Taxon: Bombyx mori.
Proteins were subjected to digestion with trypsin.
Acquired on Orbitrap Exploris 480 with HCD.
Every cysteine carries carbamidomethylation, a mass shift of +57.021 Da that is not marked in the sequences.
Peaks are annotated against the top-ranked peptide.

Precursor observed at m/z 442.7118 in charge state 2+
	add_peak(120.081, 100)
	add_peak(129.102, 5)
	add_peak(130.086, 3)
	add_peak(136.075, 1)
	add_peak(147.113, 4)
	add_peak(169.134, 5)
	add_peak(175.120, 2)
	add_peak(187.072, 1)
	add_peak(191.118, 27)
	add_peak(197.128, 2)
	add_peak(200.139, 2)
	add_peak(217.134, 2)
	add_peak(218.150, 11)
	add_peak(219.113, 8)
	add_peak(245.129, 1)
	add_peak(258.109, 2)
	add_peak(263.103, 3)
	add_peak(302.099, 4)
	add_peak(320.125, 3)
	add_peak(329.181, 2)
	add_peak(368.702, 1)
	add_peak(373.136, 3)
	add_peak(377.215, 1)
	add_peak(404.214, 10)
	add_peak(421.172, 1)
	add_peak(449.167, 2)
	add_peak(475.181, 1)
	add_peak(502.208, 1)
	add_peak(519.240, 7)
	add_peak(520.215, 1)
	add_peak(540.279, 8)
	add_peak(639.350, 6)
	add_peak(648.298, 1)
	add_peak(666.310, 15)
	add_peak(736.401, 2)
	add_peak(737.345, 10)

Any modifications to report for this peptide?
None to report.

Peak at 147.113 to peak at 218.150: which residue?
The residue mass of alanine (A) is 71.037, which matches the gap of 71.037.

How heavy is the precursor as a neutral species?
First m/z − 1.00728, then × 2: 883.409 Da.

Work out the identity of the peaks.
120.081  F immonium
129.102  y1-H2O
130.086  y1-NH3
147.113  y1
187.072  internal GE
191.118  a2
200.139  y2-H2O
218.150  y2
219.113  b2
258.109  internal GEA
263.103  internal FD
302.099  internal DGE
320.125  internal FDG
329.181  y3-H2O
373.136  internal DGEA
404.214  y4
449.167  internal FDGE
519.240  y5
520.215  b5-H2O
648.298  y6-H2O
666.310  y6
737.345  y7

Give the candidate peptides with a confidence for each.
FAFDGEAK - confident, 99%

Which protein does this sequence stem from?
Inorganic pyrophosphatase (A0A8R2AGM7), residues 249 to 256; the same sequence is also encoded elsewhere (other genes: 1).

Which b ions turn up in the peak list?
b2.